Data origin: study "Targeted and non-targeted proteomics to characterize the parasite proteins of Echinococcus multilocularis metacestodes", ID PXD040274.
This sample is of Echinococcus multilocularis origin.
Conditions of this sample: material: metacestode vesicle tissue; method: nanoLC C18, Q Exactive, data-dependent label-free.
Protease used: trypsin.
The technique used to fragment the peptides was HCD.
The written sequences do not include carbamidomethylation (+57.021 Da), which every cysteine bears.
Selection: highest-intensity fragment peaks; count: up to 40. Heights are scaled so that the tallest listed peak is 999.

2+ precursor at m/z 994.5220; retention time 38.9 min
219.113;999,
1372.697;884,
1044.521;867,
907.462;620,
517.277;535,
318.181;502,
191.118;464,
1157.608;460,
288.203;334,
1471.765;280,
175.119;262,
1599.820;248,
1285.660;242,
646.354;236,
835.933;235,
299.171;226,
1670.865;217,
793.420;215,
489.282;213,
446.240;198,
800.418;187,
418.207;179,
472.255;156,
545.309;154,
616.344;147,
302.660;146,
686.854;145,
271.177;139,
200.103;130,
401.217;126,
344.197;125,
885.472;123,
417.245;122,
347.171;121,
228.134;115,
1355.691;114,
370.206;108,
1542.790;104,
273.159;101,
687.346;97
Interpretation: AFVAGAVSQLHNFTQELR (confident)
Modifications: none
Chemical formula: C89H138N26O26
Share of listed intensity explained: 88%
Protein: Sj ts4 protein (EmuJ_000393000, A0A068XWY5)
Position in protein: 219-236
Order taken from the database: A1-F2
Assigned peaks: {"y1": 175.119, "a2": 191.118, "internal AGA": 200.103, "b2": 219.113, "internal VAG": 228.134, "y2-NH3": 271.177, "y2": 288.203, "internal VAGA": 299.171, "b3": 318.181, "y3": 417.245, "b5": 446.240, "a6": 489.282, "b6": 517.277, "y4": 545.309, "b7": 616.344, "y5": 646.354, "y11^2+": 686.854, "y6": 793.420, "y14^2+": 800.418, "y15^2+": 835.933, "y16^2+": 885.472, "y7": 907.462, "y8": 1044.521, "y9": 1157.608, "y10": 1285.660, "y11": 1372.697, "y12": 1471.765, "y13": 1542.790, "y14": 1599.820, "y15": 1670.865}